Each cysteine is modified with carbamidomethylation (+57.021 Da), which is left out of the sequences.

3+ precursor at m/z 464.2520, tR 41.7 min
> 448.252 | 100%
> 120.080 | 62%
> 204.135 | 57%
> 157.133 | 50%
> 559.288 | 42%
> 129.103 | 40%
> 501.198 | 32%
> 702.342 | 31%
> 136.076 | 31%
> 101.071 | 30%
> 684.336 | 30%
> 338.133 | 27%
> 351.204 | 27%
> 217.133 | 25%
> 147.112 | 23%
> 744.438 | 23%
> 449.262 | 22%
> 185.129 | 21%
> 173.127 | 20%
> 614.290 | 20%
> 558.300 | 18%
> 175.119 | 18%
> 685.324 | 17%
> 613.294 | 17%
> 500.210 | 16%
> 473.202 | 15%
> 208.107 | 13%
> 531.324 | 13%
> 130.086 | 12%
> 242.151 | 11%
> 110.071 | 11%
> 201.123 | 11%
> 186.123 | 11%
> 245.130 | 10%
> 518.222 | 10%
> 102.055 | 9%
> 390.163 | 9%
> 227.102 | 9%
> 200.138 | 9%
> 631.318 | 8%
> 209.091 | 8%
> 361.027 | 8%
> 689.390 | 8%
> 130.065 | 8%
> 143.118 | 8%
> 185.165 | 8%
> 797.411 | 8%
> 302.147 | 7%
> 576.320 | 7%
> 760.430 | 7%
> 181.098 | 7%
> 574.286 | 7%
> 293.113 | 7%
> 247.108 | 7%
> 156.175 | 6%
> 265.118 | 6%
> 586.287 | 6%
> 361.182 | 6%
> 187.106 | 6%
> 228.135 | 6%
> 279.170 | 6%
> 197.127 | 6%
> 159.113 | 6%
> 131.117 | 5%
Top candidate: QPEYLAIQPFGK - 0.99
Modifications: none
Elemental formula: C66H99N15O18
Calculated mass: 1389.7293 Da
Mass error: +3.5 ppm
Share of listed intensity explained: 78%
Bonds covered: 8 of 11
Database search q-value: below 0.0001
Neutral mass: 1389.734 Da
Order not fixed by the main ion series: Q1-Y4
Peaks accounted for:
> 448.252 | 100% [y4]
> 120.080 | 62% [immonium F]
> 204.135 | 57% [y2]
> 157.133 | 50% [LA-CO internal]
> 559.288 | 42% [y5-NH3]
> 129.103 | 40% [y1-H2O]
> 501.198 | 32% [b4-NH3]
> 702.342 | 31% [b6]
> 136.076 | 31% [immonium Y]
> 101.071 | 30% [a1]
> 684.336 | 30% [b6-H2O]
> 338.133 | 27% [b3-NH3]
> 351.204 | 27% [y3]
> 217.133 | 25% [PF-CO internal]
> 147.112 | 23% [y1]
> 744.438 | 23% [unassigned]
> 449.262 | 22% [unassigned]
> 185.129 | 21% [LA internal]
> 173.127 | 20% [unassigned]
> 614.290 | 20% [b5-NH3]
> 558.300 | 18% [unassigned]
> 175.119 | 18% [unassigned]
> 685.324 | 17% [b6-NH3]
> 613.294 | 17% [b5-H2O]
> 500.210 | 16% [b4-H2O]
> 473.202 | 15% [unassigned]
> 208.107 | 13% [b2-H2O]
> 531.324 | 13% [unassigned]
> 130.086 | 12% [y1-NH3]
> 242.151 | 11% [IQ internal]
> 110.071 | 11% [unassigned]
> 201.123 | 11% [unassigned]
> 186.123 | 11% [y2-H2O]
> 245.130 | 10% [PF internal]
> 518.222 | 10% [b4]
> 102.055 | 9% [immonium E]
> 390.163 | 9% [PEY internal]
> 227.102 | 9% [PE internal]
> 200.138 | 9% [unassigned]
> 631.318 | 8% [b5]
> 209.091 | 8% [b2-NH3]
> 361.027 | 8% [unassigned]
> 689.390 | 8% [y6]
> 130.065 | 8% [unassigned]
> 143.118 | 8% [unassigned]
> 185.165 | 8% [unassigned]
> 797.411 | 8% [b7-H2O]
> 302.147 | 7% [PFG internal]
> 576.320 | 7% [y5]
> 760.430 | 7% [y7]
> 181.098 | 7% [unassigned]
> 574.286 | 7% [PEYLA internal]
> 293.113 | 7% [EY internal]
> 247.108 | 7% [unassigned]
> 156.175 | 6% [unassigned]
> 265.118 | 6% [EY-CO internal]
> 586.287 | 6% [unassigned]
> 361.182 | 6% [unassigned]
> 187.106 | 6% [y2-NH3]
> 228.135 | 6% [unassigned]
> 279.170 | 6% [unassigned]
> 197.127 | 6% [unassigned]
> 159.113 | 6% [unassigned]
> 131.117 | 5% [unassigned]

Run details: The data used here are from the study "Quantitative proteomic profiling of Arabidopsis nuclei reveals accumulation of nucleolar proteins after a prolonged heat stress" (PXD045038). The specimen is from Arabidopsis thaliana. The study asks how heat stress changes the nuclear proteome of Arabidopsis seedlings. Nuclei were isolated from 15-day-old Col-0 seedlings at 22 °C, after 37 °C for 4 h or 24 h, and after 24 h recovery at 22 °C, with three biological replicates each, and analysed by label-free quantification. The sample: strain: Col-0; material: seedling nuclei; time: 15-day-old seedlings; medium: MS medium with 1% sucrose; extract: nuclear protein extract. The proteins were cleaved with trypsin. These spectra were measured on Q Exactive Plus.